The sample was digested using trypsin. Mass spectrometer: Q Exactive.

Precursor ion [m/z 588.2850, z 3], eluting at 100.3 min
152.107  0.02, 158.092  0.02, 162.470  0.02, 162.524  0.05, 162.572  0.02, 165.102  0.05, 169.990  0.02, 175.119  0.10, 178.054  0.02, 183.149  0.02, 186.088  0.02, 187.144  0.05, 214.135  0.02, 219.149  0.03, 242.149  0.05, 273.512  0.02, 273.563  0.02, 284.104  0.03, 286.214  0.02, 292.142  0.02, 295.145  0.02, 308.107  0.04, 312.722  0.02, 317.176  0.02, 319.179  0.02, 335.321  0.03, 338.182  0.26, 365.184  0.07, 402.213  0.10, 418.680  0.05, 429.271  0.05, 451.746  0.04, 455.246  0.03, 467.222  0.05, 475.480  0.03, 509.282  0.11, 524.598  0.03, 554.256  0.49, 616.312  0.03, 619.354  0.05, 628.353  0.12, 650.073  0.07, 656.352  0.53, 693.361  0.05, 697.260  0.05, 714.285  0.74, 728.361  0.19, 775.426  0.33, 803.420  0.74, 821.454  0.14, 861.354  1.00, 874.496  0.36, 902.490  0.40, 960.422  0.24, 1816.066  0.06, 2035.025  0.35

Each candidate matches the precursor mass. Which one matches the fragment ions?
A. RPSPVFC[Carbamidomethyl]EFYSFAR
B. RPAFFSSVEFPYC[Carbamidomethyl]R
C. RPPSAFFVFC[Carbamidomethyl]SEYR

RPPSAFFVFC[Carbamidomethyl]SEYR, labeled C. Matched b and y ions per candidate: 1 for A, 1 for B and 13 for C.

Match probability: 0.99
Ion assignments:
| m/z | ion |
|---|---|
| 175.119 | y_1 |
| 338.182 | y_2 |
| 467.222 | y_3 |
| 554.256 | y_4 |
| 714.285 | y_5 |
| 861.354 | y_6 |
| 960.422 | y_7 |
| 509.282 | b_5 |
| 656.352 | b_6 |
| 803.420 | b_7 |
| 402.213 | b_7 2+ |
| 902.490 | b_8 |
| 451.746 | b_8 2+ |
| 158.092 | y_1-NH3 |
| 697.260 | y_5-NH3 |
| 628.353 | a_6 |
| 775.426 | a_7 |
| 874.496 | a_8 |
| 295.145 | internal FF |
| 308.107 | internal FC[Carbamidomethyl] |